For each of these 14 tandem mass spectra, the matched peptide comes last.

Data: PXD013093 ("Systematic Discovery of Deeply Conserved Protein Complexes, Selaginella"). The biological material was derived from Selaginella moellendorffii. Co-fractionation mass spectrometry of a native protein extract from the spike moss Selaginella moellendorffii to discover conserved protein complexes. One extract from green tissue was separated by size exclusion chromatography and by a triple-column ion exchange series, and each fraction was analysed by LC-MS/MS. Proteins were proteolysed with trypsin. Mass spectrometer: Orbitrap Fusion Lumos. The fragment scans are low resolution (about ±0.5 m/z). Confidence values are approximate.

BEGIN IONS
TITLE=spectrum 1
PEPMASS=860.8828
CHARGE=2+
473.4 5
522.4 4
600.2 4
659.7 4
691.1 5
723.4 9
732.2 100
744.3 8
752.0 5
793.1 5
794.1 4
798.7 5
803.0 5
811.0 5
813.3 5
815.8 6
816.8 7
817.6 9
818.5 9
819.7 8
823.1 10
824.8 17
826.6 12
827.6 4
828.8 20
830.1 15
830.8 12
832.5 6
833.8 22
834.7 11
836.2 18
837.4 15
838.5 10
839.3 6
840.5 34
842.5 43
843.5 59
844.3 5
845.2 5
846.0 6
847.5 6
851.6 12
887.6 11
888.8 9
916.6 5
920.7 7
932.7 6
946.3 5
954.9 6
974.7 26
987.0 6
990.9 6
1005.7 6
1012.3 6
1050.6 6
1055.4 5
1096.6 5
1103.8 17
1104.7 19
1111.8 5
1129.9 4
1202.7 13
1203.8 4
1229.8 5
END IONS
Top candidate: EEPYVESGGGGGAGQNGR
Est. probability: 90%
What each peak is:
  659.7 y7
  732.2 y16^2+
  830.8 y10
  887.6 y11
  974.7 y12
  1005.7 b10
  1103.8 y13
  1202.7 y14
  1203.8 y14 isotope
  1229.8 b14-H2O

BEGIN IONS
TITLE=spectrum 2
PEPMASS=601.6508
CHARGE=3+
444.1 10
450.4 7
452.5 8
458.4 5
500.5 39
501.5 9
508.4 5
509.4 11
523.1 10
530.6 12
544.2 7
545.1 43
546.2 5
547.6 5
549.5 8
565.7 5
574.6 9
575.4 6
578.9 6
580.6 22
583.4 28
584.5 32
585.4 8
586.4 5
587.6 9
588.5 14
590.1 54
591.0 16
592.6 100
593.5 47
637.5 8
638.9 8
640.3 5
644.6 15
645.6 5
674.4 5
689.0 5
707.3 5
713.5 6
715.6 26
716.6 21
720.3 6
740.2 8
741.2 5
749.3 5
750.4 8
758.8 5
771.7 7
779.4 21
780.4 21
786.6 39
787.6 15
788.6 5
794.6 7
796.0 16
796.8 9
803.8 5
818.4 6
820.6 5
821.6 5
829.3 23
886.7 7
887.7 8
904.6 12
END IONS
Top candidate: DGIM[Oxidation]AAVETIAANGNIVK
Est. probability: 90%
What each peak is:
  450.4 y9^2+
  500.5 b10-H2O^2+ or y10^2+
  509.4 b10^2+
  530.6 y5
  545.1 b11^2+
  580.6 b12^2+
  637.5 b13^2+
  644.6 y6
  645.6 y6 isotope
  674.4 b7
  715.6 y7
  786.6 y8
  787.6 y8 isotope
  829.3 b17^2+
  904.6 b9

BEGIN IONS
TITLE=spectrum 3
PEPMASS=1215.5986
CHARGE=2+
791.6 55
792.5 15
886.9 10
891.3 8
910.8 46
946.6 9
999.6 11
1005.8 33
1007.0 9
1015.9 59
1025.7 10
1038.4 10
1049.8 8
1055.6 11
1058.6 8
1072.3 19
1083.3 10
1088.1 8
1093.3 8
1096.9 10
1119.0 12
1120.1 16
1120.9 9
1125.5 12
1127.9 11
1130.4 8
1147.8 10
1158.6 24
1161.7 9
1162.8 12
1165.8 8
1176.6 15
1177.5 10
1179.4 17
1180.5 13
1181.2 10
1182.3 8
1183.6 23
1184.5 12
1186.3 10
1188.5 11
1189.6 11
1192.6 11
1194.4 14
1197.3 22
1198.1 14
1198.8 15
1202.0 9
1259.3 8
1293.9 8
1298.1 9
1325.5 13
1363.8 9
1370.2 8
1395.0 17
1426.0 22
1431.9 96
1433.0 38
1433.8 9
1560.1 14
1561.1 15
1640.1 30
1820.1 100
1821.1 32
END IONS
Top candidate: TGEIPIPYKPDVDVDSVEWDR
Est. probability: 90%
What each peak is:
  791.6 y6
  792.5 y6 isotope
  910.8 y15^2+
  1005.8 y8
  1007.0 y8 isotope
  1015.9 y17^2+
  1072.3 y18^2+
  1096.9 b10
  1293.9 b12-NH3
  1426.0 b13
  1431.9 y12
  1433.0 y12 isotope
  1560.1 y13
  1561.1 y13 isotope
  1640.1 b15
  1820.1 y15
  1821.1 y15 isotope

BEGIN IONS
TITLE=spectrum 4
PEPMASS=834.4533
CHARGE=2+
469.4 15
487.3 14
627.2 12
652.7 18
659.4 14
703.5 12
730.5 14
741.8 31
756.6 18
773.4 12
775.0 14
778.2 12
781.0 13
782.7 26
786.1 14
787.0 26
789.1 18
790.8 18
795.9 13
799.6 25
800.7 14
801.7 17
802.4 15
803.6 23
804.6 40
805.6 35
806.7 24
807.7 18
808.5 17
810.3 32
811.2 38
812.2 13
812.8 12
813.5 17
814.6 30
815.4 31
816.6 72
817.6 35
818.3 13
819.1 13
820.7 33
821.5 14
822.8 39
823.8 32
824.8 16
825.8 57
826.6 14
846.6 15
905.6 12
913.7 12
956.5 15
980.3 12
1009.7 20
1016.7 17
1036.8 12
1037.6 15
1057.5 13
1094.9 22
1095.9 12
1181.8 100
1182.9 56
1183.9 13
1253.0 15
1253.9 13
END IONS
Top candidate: ATSGVAPQLSPLSTPNK
Est. probability: 90%
What each peak is:
  469.4 b6-H2O
  487.3 b6
  627.2 y12^2+
  659.4 y6
  756.6 y7
  825.8 prec-H2O^2+
  956.5 y9
  1009.7 b11
  1181.8 y11
  1182.9 y11 isotope
  1253.0 y12
  1253.9 y12 isotope

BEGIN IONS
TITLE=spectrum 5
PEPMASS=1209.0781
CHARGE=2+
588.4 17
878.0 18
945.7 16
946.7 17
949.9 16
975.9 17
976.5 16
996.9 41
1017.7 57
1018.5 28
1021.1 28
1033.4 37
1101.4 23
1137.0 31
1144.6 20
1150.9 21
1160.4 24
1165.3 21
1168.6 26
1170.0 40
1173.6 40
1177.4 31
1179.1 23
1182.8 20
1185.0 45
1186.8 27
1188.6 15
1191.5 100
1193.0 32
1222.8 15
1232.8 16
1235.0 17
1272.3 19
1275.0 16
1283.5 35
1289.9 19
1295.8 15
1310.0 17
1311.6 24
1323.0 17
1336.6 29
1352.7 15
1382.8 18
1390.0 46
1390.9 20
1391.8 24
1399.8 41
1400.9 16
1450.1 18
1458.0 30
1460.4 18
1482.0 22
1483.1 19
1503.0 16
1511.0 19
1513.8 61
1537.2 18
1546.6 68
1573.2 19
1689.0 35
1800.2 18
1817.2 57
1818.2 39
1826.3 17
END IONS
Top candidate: LADAMVQWIDAWSDINSPEGAK
Est. probability: 90%
What each peak is:
  588.4 y6
  1017.7 y10
  1018.5 y10 isotope
  1186.8 y11-NH3 or a11
  1275.0 y12
  1382.8 b12-H2O
  1390.0 y13
  1390.9 y13 isotope
  1503.0 y14
  1689.0 y15
  1817.2 y16
  1818.2 y16 isotope

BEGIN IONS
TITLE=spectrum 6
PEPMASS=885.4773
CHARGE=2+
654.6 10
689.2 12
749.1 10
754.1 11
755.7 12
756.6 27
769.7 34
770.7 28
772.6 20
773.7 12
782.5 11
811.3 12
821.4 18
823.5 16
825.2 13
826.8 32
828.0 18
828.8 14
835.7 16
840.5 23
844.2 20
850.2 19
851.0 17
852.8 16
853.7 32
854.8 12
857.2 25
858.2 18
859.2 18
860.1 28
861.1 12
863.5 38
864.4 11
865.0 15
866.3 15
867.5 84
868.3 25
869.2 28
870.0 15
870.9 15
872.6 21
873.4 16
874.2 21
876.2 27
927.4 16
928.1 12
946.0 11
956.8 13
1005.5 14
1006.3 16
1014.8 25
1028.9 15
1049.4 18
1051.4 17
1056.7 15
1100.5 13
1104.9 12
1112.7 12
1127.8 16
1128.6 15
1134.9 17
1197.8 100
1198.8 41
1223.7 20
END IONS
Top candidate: ILFAQPDQTPPTNLSK
Est. probability: 90%
What each peak is:
  756.6 y7
  1014.8 b9
  1100.5 y10
  1197.8 y11
  1198.8 y11 isotope

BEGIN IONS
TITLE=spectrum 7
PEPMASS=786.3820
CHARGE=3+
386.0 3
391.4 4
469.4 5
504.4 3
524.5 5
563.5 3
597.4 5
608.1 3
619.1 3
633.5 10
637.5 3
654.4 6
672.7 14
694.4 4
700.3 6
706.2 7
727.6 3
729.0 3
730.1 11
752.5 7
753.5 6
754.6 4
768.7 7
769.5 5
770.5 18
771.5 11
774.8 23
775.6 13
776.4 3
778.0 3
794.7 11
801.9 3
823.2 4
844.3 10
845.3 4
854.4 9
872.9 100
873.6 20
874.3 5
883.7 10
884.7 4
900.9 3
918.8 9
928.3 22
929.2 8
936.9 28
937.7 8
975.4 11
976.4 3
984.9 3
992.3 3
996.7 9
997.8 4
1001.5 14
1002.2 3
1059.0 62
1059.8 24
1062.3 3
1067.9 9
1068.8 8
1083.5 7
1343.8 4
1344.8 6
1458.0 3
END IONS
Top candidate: QIDEQGVEDAFELLHEISER
Est. probability: 99%
What each peak is:
  391.4 y3
  469.4 b4-NH3
  504.4 y4
  597.4 b5-NH3
  633.5 y5
  654.4 b6-NH3
  672.7 y11^2+ or b12-H2O^2+
  729.0 b13-H2O^2+
  730.1 y12^2+
  770.5 y6 or b7
  794.7 y13^2+ or b14^2+
  844.3 y14^2+
  854.4 b15-H2O^2+ or b15-NH3^2+
  872.9 y15^2+
  883.7 y7
  884.7 y7 isotope
  918.8 b16-H2O^2+
  936.9 y16^2+
  975.4 b17-H2O^2+ or b17-NH3^2+
  996.7 y8
  997.8 y8 isotope
  1001.5 y17^2+

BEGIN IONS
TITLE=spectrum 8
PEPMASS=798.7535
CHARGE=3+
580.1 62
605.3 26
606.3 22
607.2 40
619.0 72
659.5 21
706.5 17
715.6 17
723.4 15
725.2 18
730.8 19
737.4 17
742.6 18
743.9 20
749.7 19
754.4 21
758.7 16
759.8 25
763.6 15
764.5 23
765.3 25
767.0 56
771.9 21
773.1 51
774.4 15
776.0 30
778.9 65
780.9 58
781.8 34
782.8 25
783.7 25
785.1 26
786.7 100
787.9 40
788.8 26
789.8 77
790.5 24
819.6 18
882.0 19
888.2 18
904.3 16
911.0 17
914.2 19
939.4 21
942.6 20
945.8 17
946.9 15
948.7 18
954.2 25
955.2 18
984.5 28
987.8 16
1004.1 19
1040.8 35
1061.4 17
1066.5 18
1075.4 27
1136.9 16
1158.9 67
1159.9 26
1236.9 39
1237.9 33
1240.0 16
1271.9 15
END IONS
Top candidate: AFIVHDNKDPVPLEITSGWQK
Est. probability: 90%
What each peak is:
  580.1 y10^2+
  619.0 b11^2+
  706.5 y6
  819.6 y7
  914.2 y16^2+
  939.4 b17^2+
  948.7 y8
  1040.8 b9
  1158.9 y10
  1159.9 y10 isotope
  1236.9 b11
  1237.9 b11 isotope

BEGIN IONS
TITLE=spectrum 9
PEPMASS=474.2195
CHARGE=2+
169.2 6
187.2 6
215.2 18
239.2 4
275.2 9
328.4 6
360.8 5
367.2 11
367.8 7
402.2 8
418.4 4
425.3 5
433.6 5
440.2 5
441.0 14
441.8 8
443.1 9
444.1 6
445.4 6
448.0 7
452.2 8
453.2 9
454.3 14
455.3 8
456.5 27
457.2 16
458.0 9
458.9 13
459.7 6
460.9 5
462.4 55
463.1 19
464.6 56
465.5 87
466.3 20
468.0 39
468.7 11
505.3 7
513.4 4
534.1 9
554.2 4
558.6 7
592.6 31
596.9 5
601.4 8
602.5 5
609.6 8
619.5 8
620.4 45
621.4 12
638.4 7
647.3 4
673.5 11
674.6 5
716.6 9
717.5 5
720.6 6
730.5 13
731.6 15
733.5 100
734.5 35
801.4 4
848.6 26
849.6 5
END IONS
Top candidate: VDIDDDQK
Est. probability: 99%
What each peak is:
  187.2 a2
  215.2 b2
  275.2 y2
  328.4 b3
  425.3 b4-H2O
  465.5 prec-H2O^2+
  505.3 y4
  558.6 b5
  620.4 y5
  621.4 y5 isotope
  673.5 b6
  674.6 b6 isotope
  733.5 y6
  734.5 y6 isotope
  801.4 b7
  848.6 y7
  849.6 y7 isotope

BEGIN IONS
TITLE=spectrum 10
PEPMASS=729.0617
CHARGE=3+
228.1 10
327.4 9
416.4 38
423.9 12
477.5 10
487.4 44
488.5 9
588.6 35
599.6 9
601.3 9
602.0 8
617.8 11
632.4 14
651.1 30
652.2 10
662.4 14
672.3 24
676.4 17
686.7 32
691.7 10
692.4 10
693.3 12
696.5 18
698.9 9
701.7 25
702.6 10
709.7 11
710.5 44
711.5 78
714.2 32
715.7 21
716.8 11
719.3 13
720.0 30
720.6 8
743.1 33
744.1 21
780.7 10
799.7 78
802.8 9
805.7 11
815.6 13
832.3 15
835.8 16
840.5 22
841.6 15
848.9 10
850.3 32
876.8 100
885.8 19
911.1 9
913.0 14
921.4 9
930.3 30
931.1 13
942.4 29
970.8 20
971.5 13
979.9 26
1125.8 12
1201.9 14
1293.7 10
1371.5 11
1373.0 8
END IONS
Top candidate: NLVSEETAEEVVALLTAIQR
Est. probability: 99%
What each peak is:
  228.1 b2
  327.4 b3
  416.4 y3
  487.4 y4
  488.5 y4 isotope
  588.6 y5
  601.3 b11^2+
  651.1 b12^2+
  686.7 b13^2+
  701.7 y6
  702.6 y6 isotope
  743.1 b14^2+
  799.7 b15^2+
  850.3 b16^2+
  876.8 b17-H2O^2+
  885.8 y8 or b17^2+
  930.3 y17^2+
  942.4 b18^2+
  979.9 y18^2+
  1201.9 b11

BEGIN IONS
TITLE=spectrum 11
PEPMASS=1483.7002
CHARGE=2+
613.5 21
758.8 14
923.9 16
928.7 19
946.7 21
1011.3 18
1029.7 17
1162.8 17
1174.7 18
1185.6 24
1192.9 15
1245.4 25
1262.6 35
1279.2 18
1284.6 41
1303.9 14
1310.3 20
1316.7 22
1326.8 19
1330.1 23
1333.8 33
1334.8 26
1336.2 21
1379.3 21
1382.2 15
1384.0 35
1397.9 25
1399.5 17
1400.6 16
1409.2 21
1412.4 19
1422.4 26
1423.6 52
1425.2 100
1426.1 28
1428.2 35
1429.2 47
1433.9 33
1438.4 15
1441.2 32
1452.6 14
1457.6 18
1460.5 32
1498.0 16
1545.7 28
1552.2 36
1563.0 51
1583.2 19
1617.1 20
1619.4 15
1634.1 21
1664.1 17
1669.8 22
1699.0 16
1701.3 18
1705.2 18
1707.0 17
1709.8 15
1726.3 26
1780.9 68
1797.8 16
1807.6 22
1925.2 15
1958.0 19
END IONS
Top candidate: AAEEVIFGEPEMTTGAAGDLQQVTQM[Oxidation]AR
Est. probability: 90%
What each peak is:
  613.5 b6
  928.7 b9-H2O
  946.7 b9
  1011.3 y19^2+
  1262.6 y11
  1303.9 b12
  1316.7 y12-NH3
  1333.8 y12
  1334.8 y12 isotope
  1563.0 y15
  1634.1 b16
  1664.1 y16

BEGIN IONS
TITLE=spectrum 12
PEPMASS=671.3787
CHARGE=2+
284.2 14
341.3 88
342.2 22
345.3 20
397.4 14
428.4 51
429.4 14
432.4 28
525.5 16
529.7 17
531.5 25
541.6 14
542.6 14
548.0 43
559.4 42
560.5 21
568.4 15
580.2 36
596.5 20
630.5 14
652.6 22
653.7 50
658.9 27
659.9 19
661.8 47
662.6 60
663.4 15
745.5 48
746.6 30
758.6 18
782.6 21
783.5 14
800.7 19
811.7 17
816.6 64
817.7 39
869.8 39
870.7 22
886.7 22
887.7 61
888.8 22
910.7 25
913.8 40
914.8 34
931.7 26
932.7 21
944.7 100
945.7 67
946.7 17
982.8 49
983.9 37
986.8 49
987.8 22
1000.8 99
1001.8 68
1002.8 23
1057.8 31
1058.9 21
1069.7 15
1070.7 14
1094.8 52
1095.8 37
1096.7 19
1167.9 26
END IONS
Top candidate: AGNIVEQVVSGIR
Est. probability: 90%
What each peak is:
  345.3 y3
  432.4 y4
  531.5 y5
  630.5 y6
  662.6 prec-H2O^2+
  758.6 y7
  887.7 y8
  888.8 y8 isotope
  986.8 y9
  987.8 y9 isotope

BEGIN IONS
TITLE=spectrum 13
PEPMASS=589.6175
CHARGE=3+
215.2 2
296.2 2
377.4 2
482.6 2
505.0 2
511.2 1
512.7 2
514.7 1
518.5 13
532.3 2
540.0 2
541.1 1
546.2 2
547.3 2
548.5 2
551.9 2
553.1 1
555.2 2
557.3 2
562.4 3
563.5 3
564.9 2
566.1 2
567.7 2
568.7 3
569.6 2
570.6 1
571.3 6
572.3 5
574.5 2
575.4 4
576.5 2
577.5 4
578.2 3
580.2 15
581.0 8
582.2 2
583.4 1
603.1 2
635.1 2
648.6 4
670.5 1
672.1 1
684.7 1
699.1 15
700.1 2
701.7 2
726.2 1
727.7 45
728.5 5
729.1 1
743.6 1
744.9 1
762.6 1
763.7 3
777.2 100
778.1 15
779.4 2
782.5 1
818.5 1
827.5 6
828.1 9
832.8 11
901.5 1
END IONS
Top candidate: LTVGGADEYRQPDAM[Oxidation]K
Est. probability: 99%
What each peak is:
  215.2 b2
  296.2 b3-H2O
  518.5 y14^3+
  699.1 y12^2+
  727.7 y13^2+
  777.2 y14^2+
  827.5 y15^2+

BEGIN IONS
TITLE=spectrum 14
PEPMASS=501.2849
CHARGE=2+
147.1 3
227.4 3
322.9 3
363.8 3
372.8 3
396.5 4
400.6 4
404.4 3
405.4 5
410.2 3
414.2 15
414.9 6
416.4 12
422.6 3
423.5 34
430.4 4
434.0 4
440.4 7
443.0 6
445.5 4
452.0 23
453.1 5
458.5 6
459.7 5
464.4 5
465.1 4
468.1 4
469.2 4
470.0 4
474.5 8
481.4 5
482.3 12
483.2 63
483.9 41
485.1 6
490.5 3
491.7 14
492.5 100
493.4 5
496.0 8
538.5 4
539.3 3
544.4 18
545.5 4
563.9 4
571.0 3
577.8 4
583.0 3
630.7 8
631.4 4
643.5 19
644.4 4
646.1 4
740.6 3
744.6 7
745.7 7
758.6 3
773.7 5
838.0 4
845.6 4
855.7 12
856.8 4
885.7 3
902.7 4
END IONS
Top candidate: VGTTVKPGDK
Est. probability: 99%
What each peak is:
  416.4 y4
  423.5 y8^2+
  440.4 b5-H2O
  452.0 y9^2+
  458.5 b5
  492.5 prec-H2O^2+
  544.4 y5
  545.5 y5 isotope
  643.5 y6
  644.4 y6 isotope
  740.6 b8
  744.6 y7
  845.6 y8
  855.7 b9
  856.8 b9 isotope
  885.7 y9-NH3
  902.7 y9